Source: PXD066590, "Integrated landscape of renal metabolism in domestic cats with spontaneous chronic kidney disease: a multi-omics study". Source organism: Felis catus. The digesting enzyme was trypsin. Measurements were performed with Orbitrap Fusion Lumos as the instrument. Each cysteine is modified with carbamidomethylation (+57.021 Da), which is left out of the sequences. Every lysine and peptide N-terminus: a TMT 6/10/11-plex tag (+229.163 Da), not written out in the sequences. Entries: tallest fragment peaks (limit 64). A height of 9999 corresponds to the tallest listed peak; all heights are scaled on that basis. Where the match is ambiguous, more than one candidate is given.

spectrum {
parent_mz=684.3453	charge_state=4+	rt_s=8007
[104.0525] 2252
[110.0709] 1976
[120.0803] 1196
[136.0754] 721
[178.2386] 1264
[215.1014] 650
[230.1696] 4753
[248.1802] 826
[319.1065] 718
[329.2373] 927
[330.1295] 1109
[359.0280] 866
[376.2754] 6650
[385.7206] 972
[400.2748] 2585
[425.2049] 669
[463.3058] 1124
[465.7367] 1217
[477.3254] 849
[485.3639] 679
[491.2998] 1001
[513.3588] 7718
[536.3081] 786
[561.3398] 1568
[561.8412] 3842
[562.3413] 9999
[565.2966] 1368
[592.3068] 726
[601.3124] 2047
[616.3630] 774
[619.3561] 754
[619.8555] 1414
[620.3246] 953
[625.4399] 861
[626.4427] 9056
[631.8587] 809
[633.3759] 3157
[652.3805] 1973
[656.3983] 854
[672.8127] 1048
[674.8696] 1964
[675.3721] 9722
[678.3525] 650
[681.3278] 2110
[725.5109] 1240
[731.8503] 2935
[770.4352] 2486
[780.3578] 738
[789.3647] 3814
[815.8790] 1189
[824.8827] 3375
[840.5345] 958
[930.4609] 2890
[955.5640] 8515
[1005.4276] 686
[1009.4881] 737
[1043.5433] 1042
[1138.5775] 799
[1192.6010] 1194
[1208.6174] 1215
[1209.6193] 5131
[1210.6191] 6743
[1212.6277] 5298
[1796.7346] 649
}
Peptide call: VAILVDDMADTCGTICHAADK
Assignment confidence: secure
Other possibilities: none close
Chemical formula: C109[13C]8H194N28[15N]2O38S3
Calculated mass: 2733.3542 Da
Bonds covered: 19 of 20
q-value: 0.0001
Stretches of unproven order: G13-T14
Assigned peaks:
| m/z | ion |
|---|---|
| 562.3413 | y3 |
| 626.4427 | b4 |
| 955.5640 | b7 |
| 513.3588 | b3 |
| 376.2754 | y1 |
| 230.1696 | intact tag |
| 789.3647 | y12++ |
| 824.8827 | y13++ |
| 633.3759 | y4 |
| 731.8503 | y11++ |
| 930.4609 | y6 |
| 400.2748 | b2 |
| 770.4352 | y5 |
| 104.0525 | immonium M |
| 681.3278 | y10++ |
| 601.3124 | y9++ |
| 110.0709 | immonium H |
| 725.5109 | b5 |
| 465.7367 | y6++ |
| 815.8790 | y13-H2O++ |
| 330.1295 | internal VDD |
| 672.8127 | y10-NH3++ |
| 1043.5433 | y7 |
| 491.2998 | y2 |
| 385.7206 | y5++ |
| 840.5345 | b6 |
| 329.2373 | b1 |
| 780.3578 | y12-H2O++ |
| 592.3068 | y9-H2O++ |
| 319.1065 | internal TCG |
| 1005.4276 | y16++ |
| 485.3639 | a3 |
| 215.1014 | internal VD |